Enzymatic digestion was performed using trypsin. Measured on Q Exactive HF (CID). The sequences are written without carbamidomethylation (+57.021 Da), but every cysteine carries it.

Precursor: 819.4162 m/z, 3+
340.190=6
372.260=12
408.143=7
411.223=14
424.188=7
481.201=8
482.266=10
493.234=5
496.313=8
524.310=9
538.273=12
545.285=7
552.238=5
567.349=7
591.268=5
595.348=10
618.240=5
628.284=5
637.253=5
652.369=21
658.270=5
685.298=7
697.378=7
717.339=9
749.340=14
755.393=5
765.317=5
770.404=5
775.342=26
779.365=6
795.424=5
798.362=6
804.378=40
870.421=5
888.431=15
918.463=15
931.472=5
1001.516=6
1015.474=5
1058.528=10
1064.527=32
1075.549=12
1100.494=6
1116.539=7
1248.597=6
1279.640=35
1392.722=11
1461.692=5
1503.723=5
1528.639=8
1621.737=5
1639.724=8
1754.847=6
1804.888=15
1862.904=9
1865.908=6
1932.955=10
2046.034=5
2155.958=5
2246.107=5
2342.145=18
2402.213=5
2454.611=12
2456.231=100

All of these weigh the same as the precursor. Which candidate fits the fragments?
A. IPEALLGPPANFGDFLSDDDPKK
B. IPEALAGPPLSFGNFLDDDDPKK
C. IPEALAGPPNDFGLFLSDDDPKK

It is C, IPEALAGPPNDFGLFLSDDDPKK. Matched b and y ions: 12 for A, 12 for B and 16 for C.

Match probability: 0.98
Assignments: {"y3": 372.260, "y6": 717.339, "y7": 804.378, "y9": 1064.527, "y16": 1804.888, "y18": 1932.955, "y19": 2046.034, "y21": 2246.107, "b3": 340.190, "b4": 411.223, "b5": 524.310, "b6": 595.348, "b7": 652.369, "b11": 1075.549, "b13": 1279.640, "b14": 1392.722, "b11-NH3": 1058.528, "a5": 496.313, "a6": 567.349, "prec": 2456.231, "PPND internal": 424.188, "PEALA internal": 482.266}